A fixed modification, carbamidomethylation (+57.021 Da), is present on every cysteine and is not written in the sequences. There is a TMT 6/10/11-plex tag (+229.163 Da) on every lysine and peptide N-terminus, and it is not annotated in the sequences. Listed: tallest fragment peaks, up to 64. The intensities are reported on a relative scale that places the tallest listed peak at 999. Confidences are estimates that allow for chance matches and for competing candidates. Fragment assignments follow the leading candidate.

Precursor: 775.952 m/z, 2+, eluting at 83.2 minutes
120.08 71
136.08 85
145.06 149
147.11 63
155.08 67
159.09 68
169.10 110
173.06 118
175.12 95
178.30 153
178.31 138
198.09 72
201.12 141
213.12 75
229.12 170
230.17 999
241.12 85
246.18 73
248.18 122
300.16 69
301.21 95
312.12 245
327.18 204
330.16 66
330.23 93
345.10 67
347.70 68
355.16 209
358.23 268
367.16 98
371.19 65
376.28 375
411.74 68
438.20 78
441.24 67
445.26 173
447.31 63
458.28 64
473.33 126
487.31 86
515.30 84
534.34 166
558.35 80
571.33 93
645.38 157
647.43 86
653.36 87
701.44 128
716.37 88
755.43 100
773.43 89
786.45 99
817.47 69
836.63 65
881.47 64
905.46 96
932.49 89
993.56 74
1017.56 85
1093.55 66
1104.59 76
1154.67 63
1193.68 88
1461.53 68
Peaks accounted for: y1 +K (376.28) | y2 +A (447.31) | y3 +S (534.34) | y4 +L (647.43) | y7 +SQM (993.56) | y9 +SL (1193.68) | b1 +Q (358.23) | b2 +S (445.26) | b3 +L (558.35) | b4 +S (645.38) | b5 +Q (773.43) | b7 +ML (1017.56) | b8 +S (1104.59) | b5-H2O (755.43) | a1 (330.23) | cleaved tag (230.17)
Best hit: QSLSQMLSAK
Confidence: 99%
Modifications: only the fixed ones
Formula: C61[13C]8H121N15[15N]2O20S
Theoretical neutral mass: 1549.8904 Da
Explained intensity: 39%
Cleavages seen: 9 of 9
Residues the ladder does not order: none

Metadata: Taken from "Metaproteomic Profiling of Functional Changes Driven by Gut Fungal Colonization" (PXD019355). This one is from Mus musculus. Jejunal tissue lysed by bead-beating, trypsin digested, TMT 6-plex labelled, C18 nanoLC 120 min gradient, Orbitrap Fusion Lumos with MS2 and MS3 (SPS) acquisition. Sample conditions: material: jejunal tissue. Protease: trypsin. Mass spectrometer: Orbitrap Fusion Lumos. Fragmentation method: HCD.